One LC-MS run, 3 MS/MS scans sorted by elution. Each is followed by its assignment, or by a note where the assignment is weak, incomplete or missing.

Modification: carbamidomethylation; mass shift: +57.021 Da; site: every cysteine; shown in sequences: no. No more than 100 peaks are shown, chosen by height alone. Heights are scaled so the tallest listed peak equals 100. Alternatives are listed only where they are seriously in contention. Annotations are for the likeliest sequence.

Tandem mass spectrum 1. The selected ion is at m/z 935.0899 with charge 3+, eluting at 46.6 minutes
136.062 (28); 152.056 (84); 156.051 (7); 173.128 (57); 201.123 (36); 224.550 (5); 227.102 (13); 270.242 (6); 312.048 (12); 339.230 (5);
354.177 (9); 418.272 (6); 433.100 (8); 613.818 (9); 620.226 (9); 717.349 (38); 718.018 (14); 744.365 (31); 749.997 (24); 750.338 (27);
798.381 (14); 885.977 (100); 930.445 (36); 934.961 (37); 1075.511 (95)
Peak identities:
744.365: y6
930.445: y8 +GE
613.818: y11(2+) +PAK
201.123: b2 +SL
1075.511: y20-98(2+)
173.128: a2
227.102: internal EP
354.177: internal PQQ
ID: SLEPEPQQSLEDGS(ph)PAKGEPSQAWR [50%]; else SLEPEPQQS(ph)LEDGSPAKGEPSQAWR [10%]
Measured neutral mass: 2802.248 Da

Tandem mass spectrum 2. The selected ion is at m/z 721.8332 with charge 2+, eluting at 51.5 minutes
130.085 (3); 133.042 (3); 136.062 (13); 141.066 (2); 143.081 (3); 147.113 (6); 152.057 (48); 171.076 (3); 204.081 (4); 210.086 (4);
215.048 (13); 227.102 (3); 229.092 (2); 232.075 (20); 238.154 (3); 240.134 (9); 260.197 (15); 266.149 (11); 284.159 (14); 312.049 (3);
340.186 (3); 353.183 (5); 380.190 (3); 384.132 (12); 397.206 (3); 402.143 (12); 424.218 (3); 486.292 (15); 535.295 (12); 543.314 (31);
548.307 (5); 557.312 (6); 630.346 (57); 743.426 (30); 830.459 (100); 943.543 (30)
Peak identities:
147.113: y1 +K
260.197: y2 +L
486.292: y4 +PE
543.314: y5 +G
630.346: y6 +S
743.426: y7 +L
830.459: y8 +S
943.543: y9 +L
232.075: b2 +AC
130.085: y1-17
557.312: y11-98(2+)
402.143: b4-98
204.081: a2
227.102: internal PE
340.186: internal PEL
397.206: internal GPEL
133.042: immonium C(cam)
ID: ACS(ph)TLSLSGPELK [80%]; else ACST(ph)LSLSGPELK [15%]
Taxon: Homo sapiens | Measured neutral mass: 1441.652 Da

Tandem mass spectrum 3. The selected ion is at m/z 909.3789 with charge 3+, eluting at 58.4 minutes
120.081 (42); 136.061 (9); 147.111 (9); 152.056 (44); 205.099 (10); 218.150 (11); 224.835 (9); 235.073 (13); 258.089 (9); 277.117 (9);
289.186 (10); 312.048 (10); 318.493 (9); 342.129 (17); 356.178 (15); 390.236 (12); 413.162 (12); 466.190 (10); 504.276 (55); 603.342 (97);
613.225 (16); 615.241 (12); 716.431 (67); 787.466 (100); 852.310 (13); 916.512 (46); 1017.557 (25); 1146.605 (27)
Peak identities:
147.111: y1 +K
218.150: y2 +A
289.186: y3 +A
390.236: y4 +T
504.276: y5 +N
603.342: y6 +V
716.431: y7 +L
787.466: y8 +A
916.512: y9 +E
1017.557: y10 +T
1146.605: y11 +E
235.073: b2 +M(ox)S
258.089: internal PC
277.117: internal FE
120.081: immonium F
ID: M(ox)SES(ph)PTPCSGSSFEETEALVNTAAK [55%]; else M(ox)SESPT(ph)PCSGSSFEETEALVNTAAK [20%]; else M(ox)SESPTPCSGSS(ph)FEETEALVNTAAK [10%]; else M(ox)SESPTPCSGS(ph)SFEETEALVNTAAK [5%]
Taxon: Homo sapiens | Measured neutral mass: 2725.115 Da

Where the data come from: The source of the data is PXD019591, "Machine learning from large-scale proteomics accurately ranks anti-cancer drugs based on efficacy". Sample source (organism): Homo sapiens. Experimental condition: material: cancer cell line. Protease used: trypsin. Analysis was carried out on Q Exactive Plus.